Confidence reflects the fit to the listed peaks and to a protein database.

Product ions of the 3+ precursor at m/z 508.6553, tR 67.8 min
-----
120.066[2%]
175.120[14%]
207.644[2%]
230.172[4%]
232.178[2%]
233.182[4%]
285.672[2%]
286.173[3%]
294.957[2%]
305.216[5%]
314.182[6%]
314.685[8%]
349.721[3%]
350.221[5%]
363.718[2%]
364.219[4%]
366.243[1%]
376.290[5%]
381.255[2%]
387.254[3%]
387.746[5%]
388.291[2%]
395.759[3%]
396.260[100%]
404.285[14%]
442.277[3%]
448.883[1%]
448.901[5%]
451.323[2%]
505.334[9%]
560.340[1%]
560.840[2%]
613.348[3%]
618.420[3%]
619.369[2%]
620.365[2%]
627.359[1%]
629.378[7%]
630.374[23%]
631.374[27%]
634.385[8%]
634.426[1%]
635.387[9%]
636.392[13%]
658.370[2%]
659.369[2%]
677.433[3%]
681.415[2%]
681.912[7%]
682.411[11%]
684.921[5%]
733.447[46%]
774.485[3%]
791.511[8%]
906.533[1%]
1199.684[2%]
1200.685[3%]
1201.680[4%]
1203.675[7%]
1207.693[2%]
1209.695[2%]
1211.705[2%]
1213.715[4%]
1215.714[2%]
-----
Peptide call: (+304.21)-VTLDPSK(+304.21)R
Match confidence: 95%
Lower-ranked matches: none
Error: +7.4 ppm; Cleavages seen: 5 of 7; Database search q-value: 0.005; Stretches of unproven order: P5-K7
Assigned peaks: y1 = 175.120 | y4 = 791.511 | y4^2+ = 396.260 | y5 = 906.533 | y7^2+ = 560.840 | b1 = 404.285 | b2 = 505.334 | b3 = 618.420 | b4 = 733.447 | y3-NH3 = 677.433 | y4-NH3 = 774.485 | y4-H2O^2+ = 387.254 | y4-NH3^2+ = 387.746 | a1 = 376.290 | whole tag = 305.216

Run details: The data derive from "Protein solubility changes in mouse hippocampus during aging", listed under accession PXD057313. The sample derives from Mus musculus. Sample details: run type: fraction series; material: hippocampus; fraction: 7. Enzymatic digestion was performed using trypsin. The mass spectrometer used was Orbitrap Exploris 480, with HCD as the fragmentation method.